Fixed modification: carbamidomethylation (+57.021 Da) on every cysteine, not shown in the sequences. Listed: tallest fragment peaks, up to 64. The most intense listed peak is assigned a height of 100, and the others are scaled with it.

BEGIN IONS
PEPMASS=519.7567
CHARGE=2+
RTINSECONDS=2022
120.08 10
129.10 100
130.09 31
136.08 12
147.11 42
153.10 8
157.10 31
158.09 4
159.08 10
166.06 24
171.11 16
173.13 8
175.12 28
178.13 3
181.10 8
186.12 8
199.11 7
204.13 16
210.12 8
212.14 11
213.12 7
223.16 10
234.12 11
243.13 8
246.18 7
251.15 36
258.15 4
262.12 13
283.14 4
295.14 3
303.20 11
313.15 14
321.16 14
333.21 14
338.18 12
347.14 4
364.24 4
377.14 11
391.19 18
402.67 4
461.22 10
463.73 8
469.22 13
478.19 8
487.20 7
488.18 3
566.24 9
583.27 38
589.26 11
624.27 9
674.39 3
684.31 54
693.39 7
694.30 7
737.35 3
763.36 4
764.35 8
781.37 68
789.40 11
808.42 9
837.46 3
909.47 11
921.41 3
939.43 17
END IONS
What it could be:
* VGTPTNMYR - 99%
PTMs: none
Molecular formula: C44H71N13O14S
Theoretical neutral mass: 1037.4964 Da
Precursor mass error: +2.3 ppm
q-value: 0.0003
Species: Treponema denticola
Observed mass: 1037.499 Da
Annotation: 129.10: a2, 136.08: immonium Y, 157.10: b2, 158.09: y1-NH3, 159.08: internal-GT, 171.11: internal-TP-CO, 175.12: y1, 181.10: internal-TP-H2O, 199.11: internal-TP, 258.15: b3, 295.14: internal-PTN-H2O, 313.15: internal-PTN, 321.16: y2-NH3, 338.18: y2, 347.14: internal-TNM, 391.19: y6++, 461.22: y8-H2O++, 469.22: y3, 566.24: y4-NH3, 583.27: y4, 684.31: y5, 763.36: y6-H2O, 764.35: y6-NH3, 781.37: y6, 939.43: y8
Probably co-isolated: IHLEEDVGK, charge 2, m/z 520.28; its peaks: 147.11: y1, 204.13: y2, 251.15: b2, 303.20: y3, 364.24: b3, 737.35: b6, 789.40: y7

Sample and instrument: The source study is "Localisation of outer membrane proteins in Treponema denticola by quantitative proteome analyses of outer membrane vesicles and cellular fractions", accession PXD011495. The sample under study is from Treponema denticola ATCC 35405. Sample details: strain: ATCC 35405. Digested with trypsin. The measurements used Q Exactive as the mass spectrometer and HCD for fragmentation.